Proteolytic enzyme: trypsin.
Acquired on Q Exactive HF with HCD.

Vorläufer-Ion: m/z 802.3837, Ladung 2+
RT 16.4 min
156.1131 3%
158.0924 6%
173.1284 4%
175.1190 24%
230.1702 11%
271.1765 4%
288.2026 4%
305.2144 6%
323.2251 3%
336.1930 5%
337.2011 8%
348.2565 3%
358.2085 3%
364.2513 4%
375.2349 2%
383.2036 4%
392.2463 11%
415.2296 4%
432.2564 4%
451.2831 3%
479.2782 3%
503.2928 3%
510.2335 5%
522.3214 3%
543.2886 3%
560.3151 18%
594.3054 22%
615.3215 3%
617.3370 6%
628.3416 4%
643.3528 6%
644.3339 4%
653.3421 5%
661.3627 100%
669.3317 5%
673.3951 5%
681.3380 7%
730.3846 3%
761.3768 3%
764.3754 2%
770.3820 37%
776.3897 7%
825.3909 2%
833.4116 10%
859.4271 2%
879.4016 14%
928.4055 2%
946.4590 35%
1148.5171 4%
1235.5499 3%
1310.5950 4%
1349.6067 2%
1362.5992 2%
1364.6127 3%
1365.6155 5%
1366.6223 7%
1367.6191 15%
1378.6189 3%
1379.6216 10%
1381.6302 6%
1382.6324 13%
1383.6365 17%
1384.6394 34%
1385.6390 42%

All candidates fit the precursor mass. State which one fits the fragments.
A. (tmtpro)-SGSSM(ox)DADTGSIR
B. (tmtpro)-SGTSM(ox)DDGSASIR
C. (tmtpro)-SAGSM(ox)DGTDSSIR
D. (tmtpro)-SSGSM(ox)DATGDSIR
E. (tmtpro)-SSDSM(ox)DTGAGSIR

Option E, (tmtpro)-SSDSM(ox)DTGAGSIR.

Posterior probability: 99%
Fragment annotation:
ion	m/z
y1+	175.1190
y2+	288.2026
y3+	375.2349
y4+	432.2564
y5+	503.2928
y6+	560.3151
y7+	661.3627
y8+	776.3897
b1+	392.2463
b2+	479.2782
b3+	594.3054
b4+	681.3380
y1-NH3+	158.0924
y2-NH3+	271.1765
y3-NH3+	358.2085
y4-NH3+	415.2296
y6-NH3+	543.2886
y7-H2O+	643.3528
y7-NH3+	644.3339
y9-CH4SO+	859.4271
y10-CH4SO+	946.4590
y12-CH4SO+	1148.5171
b5-CH4SO+	764.3754
b6-CH4SO+	879.4016
a1+	364.2513
a2+	451.2831
a4+	653.3421
parent-CH4SO++	770.3820
whole tag	305.2144